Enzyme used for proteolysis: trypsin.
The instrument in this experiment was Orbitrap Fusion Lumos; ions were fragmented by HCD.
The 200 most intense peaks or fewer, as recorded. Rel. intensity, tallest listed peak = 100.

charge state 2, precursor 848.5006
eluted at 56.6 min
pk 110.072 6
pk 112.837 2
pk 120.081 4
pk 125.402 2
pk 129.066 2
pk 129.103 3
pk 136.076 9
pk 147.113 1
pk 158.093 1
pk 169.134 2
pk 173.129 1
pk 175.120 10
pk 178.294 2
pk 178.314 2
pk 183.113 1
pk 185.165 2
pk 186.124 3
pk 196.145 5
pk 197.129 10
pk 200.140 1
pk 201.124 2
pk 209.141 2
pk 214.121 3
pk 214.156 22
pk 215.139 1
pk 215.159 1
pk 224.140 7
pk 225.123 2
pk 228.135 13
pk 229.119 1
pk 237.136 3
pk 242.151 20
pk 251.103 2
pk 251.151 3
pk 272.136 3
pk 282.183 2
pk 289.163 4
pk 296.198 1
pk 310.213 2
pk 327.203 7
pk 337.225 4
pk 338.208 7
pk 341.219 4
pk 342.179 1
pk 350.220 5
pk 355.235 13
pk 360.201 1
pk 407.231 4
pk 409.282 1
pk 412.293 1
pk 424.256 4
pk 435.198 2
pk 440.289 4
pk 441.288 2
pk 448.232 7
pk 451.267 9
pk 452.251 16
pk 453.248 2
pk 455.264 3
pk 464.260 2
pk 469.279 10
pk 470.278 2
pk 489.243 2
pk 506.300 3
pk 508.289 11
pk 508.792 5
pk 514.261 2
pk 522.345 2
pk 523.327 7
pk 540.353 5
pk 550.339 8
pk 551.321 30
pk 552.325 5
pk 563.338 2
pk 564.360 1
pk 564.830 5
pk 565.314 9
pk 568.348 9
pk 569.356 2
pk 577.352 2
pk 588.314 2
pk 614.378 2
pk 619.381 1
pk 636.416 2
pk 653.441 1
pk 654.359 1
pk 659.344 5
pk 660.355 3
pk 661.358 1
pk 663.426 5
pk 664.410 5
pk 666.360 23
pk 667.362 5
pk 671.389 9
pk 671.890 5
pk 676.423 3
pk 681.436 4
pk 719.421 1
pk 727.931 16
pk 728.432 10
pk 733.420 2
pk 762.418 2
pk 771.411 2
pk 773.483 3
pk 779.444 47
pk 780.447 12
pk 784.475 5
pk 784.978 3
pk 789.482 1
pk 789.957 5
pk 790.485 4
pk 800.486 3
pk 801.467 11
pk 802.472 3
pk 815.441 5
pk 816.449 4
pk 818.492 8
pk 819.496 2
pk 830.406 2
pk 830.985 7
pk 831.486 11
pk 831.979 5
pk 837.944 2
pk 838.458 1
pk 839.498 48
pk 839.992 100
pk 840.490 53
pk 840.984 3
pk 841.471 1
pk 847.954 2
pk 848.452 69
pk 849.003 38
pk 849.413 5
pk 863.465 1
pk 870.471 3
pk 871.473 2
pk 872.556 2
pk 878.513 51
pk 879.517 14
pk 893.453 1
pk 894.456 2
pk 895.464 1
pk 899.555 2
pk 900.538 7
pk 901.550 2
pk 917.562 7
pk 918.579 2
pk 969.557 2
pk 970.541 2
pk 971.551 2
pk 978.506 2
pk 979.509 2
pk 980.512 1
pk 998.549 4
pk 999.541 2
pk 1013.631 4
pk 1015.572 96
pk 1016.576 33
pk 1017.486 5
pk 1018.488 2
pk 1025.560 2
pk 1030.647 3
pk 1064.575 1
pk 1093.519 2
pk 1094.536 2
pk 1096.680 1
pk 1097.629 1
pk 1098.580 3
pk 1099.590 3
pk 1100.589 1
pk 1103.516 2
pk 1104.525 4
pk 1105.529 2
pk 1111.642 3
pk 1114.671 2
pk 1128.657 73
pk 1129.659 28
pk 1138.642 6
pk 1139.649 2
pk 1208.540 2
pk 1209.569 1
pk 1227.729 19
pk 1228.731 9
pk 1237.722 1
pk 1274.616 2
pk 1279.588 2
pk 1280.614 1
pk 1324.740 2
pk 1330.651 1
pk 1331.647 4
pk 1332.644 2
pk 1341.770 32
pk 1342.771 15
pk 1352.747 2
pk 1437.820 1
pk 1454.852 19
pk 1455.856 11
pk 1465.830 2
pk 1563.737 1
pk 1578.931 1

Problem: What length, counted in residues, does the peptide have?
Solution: It has 14 residues.

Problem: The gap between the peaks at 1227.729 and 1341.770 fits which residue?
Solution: The gap amounts to 114.041; the matching residue is asparagine (N) at residue mass 114.043.

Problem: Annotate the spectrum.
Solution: 175.120 y1+ | 289.163 y2+ | 565.314 y4+ | 666.360 y5+ | 779.444 y6+ | 878.513 y7+ | 1015.572 y8+ | 508.289 y8++ | 1128.657 y9+ | 564.830 y9++ | 1227.729 y10+ | 1341.770 y11+ | 671.389 y11++ | 1454.852 y12+ | 727.931 y12++ | 784.475 y13++ | 242.151 b2+ | 355.235 b3+ | 469.279 b4+ | 568.348 b5+ | 681.436 b6+ | 818.492 b7+ | 917.562 b8+ | 1030.647 b9+ | 158.093 y1-NH3+ | 272.136 y2-NH3+ | 435.198 y3-NH3+ | 762.418 y6-NH3+ | 998.549 y8-NH3+ | 1324.740 y11-NH3+ | 1437.820 y12-NH3+ | 719.421 y12-NH3++ | 224.140 b2-H2O+ | 225.123 b2-NH3+ | 337.225 b3-H2O+ | 338.208 b3-NH3+ | 451.267 b4-H2O+ | 452.251 b4-NH3+ | 550.339 b5-H2O+ | 551.321 b5-NH3+ | 663.426 b6-H2O+ | 664.410 b6-NH3+ | 800.486 b7-H2O+ | 801.467 b7-NH3+ | 899.555 b8-H2O+ | 900.538 b8-NH3+ | 1114.671 b10-NH3+ | 614.378 b11-NH3++ | 214.156 a2+ | 540.353 a5+ | 653.441 a6+ | 839.498 p-H2O++ | 839.992 p-NH3++ | 186.124 internal-NV-CO | 197.129 internal-IT-H2O | 200.140 internal-LN-CO | 209.141 internal-HV-CO | 214.121 internal-NV | 215.139 internal-IT | 228.135 internal-LN | 237.136 internal-HV | 251.151 internal-LH | 327.203 internal-LNV | 341.219 internal-LLN | 350.220 internal-VLH | 440.289 internal-LLNV | 464.260 internal-NVLH | 110.072 imm(H) | 136.076 imm(Y) | 215.159 a2+ M+1 | 441.288 internal-LLNV M+1 | 470.278 b4+ M+1 | 508.792 y8++ M+1 | 552.325 b5-NH3+ M+1 | 569.356 b5+ M+1 | 667.362 y5+ M+1 | 671.890 y11++ M+1 | 728.432 y12++ M+1 | 780.447 y6+ M+1 | 784.978 y13++ M+1 | 802.472 b7-NH3+ M+1 | 819.496 b7+ M+1 | 840.490 p-NH3++ M+1 | 840.984 p-NH3++ M+2 | 879.517 y7+ M+1 | 1016.576 y8+ M+1 | 1129.659 y9+ M+1 | 1228.731 y10+ M+1 | 1342.771 y11+ M+1 | 1455.856 y12+ M+1

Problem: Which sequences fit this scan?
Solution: QLLNVLHVITLYNR
Estimated confidence: very high

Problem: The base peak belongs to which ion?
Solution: For m/z 839.992, the assignment is p-NH3++: the whole peptide after loss of ammonia.

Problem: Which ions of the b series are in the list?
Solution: b2, b3, b4, b5, b6, b7, b8 and b9.